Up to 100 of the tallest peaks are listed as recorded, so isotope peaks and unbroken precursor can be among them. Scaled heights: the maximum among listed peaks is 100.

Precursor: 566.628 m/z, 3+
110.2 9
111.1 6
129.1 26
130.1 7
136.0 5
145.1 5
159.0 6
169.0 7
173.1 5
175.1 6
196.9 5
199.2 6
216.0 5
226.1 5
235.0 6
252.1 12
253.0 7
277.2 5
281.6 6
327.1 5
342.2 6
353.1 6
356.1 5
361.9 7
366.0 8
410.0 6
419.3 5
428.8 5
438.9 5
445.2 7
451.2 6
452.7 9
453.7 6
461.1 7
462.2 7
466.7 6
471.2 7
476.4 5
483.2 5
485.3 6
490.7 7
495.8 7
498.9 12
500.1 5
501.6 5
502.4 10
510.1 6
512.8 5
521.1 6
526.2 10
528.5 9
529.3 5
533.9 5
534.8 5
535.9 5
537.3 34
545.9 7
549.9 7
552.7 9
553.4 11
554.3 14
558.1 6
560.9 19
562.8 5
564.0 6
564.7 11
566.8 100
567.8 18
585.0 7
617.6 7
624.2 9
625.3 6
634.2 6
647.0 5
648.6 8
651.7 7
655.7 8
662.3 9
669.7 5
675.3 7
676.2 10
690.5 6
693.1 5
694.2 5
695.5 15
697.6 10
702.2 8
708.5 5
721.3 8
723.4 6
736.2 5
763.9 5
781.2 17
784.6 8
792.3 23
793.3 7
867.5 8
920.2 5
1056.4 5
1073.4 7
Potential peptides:
  HNTGSKPPSPAAPPPSR (prob. 99%)
Mods: none
Calculated mass: 1696.8645 Da
Intensity explained: 21%
Cleavages seen: 10 of 16
Protein: Smrter, isoform G (Smr, M9PGZ8)
Taxon: Drosophila melanogaster
Residues the ladder does not order: G4-K6, P8-S9, P13-S16
Identified fragments: 175.1: y1, 252.1: b2, 353.1: b3, 361.9: b7²⁺, 502.4: b10²⁺, 537.3: y11²⁺, 553.4: y5, 560.9: p-H2O³⁺, 624.2: y6, 695.5: y7, 781.2: y16²⁺, 792.3: y8, 793.3: y8 13C, 1073.4: y11

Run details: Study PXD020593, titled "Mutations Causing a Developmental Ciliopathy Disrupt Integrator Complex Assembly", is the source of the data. Species listed for the study: Drosophila melanogaster and Homo sapiens. Enzymatic digestion was performed using trypsin. Instrument: Orbitrap Fusion. Low-resolution MS/MS; allow 0.5 m/z on fragment masses.